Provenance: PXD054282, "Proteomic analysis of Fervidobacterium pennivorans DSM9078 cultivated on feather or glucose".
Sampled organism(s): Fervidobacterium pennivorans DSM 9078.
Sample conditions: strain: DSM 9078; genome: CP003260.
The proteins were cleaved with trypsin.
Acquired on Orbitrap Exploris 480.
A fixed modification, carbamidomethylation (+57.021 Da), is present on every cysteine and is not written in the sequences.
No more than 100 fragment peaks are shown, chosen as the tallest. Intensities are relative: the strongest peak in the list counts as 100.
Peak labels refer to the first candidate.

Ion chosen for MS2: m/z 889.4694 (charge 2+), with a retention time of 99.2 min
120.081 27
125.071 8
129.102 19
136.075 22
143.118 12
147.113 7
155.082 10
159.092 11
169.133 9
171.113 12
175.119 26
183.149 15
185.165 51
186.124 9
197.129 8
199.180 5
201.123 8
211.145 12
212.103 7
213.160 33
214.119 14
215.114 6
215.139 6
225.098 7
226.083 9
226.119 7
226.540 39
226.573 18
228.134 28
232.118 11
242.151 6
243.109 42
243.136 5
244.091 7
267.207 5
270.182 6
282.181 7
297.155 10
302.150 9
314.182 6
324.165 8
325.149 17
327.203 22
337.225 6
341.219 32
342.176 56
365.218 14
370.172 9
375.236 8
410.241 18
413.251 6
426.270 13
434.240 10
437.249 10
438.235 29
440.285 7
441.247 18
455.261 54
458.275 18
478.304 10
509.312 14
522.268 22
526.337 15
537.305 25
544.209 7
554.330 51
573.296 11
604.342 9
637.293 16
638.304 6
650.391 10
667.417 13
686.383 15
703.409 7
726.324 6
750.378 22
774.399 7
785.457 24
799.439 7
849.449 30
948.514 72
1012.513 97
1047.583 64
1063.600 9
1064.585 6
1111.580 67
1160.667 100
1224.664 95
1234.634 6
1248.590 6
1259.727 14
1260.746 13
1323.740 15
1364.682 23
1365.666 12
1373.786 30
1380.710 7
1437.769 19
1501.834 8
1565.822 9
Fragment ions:
| m/z | ion |
|---|---|
| 147.113 | y1 |
| 434.240 | y3 |
| 604.342 | y5 |
| 703.409 | y6 |
| 1063.600 | y9 |
| 1380.710 | y12 |
| 171.113 | b2 |
| 270.182 | b3 |
| 129.102 | y1-H2O |
| 686.383 | y6-NH3 |
| 785.457 | y7-NH3 |
| 143.118 | a2 |
| 120.081 | Imm-F |
| 159.092 | Imm-W |
Best match: GLVQDAMFNVVGIWTK, probability 0.90
Monoisotopic mass: 1776.9233 Da; Matched intensity: 9%; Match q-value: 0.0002; Protein match: D-Lysine 5,6-aminomutase alpha subunit (Ferpe_0545, H9UAZ0); Protein positions: 388-403; Species: Fervidobacterium pennivorans; Neutral mass: 1776.924 Da; Residues the ladder does not order: G1-L2, D5-M7, F8-V10, G12-I13, W14-T15